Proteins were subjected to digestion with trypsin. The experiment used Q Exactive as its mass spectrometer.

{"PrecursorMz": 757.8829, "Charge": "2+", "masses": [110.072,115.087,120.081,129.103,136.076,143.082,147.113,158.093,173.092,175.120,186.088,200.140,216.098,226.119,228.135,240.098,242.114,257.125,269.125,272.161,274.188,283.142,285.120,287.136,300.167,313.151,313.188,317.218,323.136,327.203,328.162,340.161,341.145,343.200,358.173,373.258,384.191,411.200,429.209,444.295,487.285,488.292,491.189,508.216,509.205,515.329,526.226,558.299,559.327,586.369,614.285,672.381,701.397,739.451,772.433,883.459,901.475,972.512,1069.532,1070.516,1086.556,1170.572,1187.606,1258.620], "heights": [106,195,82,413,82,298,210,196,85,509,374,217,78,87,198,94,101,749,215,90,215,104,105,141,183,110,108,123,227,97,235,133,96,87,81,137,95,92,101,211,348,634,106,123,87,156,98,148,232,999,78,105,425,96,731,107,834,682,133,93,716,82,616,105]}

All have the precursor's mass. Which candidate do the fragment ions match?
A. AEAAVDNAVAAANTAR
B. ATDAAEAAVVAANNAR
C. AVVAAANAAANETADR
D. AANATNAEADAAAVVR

Option D.

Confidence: 0.99
Ion assignments: 115.087 [a2]; 143.082 [b2]; 158.093 [y1-NH3]; 173.092 [internal AT]; 175.120 [y1]; 186.088 [internal AN]; 216.098 [internal TN]; 240.098 [b3-NH3]; 257.125 [b3]; 269.125 [internal NAT-H2O]; 274.188 [y2]; 287.136 [internal NAT]; 300.167 [a4]; 313.188 [internal AAAV]; 328.162 [b4]; 358.173 [internal ANAT]; 373.258 [y3]; 411.200 [b5-H2O]; 429.209 [b5]; 444.295 [y4]; 515.329 [y5]; 526.226 [b6-NH3]; 586.369 [y6]; 614.285 [b7]; 701.397 [y7]; 772.433 [y8]; 883.459 [y9-H2O]; 901.475 [y9]; 972.512 [y10]; 1069.532 [y11-NH3]; 1086.556 [y11]; 1170.572 [y12-NH3]; 1187.606 [y12]